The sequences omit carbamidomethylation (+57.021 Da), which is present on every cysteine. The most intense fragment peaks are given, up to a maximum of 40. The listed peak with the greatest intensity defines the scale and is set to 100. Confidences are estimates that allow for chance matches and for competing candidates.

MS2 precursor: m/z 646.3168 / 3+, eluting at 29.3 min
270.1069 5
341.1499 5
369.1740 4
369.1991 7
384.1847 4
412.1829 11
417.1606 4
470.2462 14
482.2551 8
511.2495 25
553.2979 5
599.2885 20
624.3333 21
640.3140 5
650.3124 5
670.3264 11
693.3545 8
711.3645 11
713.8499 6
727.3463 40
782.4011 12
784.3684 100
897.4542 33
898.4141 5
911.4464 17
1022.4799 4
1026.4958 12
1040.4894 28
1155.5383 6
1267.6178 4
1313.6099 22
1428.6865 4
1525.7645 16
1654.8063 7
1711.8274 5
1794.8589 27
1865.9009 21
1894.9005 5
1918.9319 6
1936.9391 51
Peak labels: internal T[-18.0106]GE 270.1069, internal T[-18.0106]GEV 369.1740, y3 369.1991, a5 384.1847, b5 412.1829, internal SAEE 417.1606, y4 470.2462, b6 511.2495, y5 599.2885, b7 624.3333, p-H2O(3+) 640.3140, y6 670.3264, b8-H2O 693.3545, b8 711.3645, y14(2+) 713.8499, y7 727.3463, b9 782.4011, y8 784.3684, y9 897.4542, b10 911.4464, b11-H2O 1022.4799, y10 1026.4958, b11 1040.4894, y11 1155.5383, b14 1267.6178, y13 1313.6099, y15 1525.7645, y16 1654.8063, y17 1711.8274, y18 1794.8589, y19 1865.9009, p 1936.9391
Leading candidate: AAT[-18.0106]GEVISAEELGGAETHGR, probability 0.75; or AATGE[-18.0106]VISAEELGGAETHGR, probability 0.10
Protein: Methylcrotonyl-CoA carboxylase carboxyl transferase subunit (CCNA_02252, A0A0H3CBL1)

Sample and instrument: Organism: Caulobacter vibrioides NA1000. Recorded for this sample: strain: NA1000; material: whole cells. The proteins were cleaved with trypsin. Tandem mass spectra were obtained on timsTOF Pro.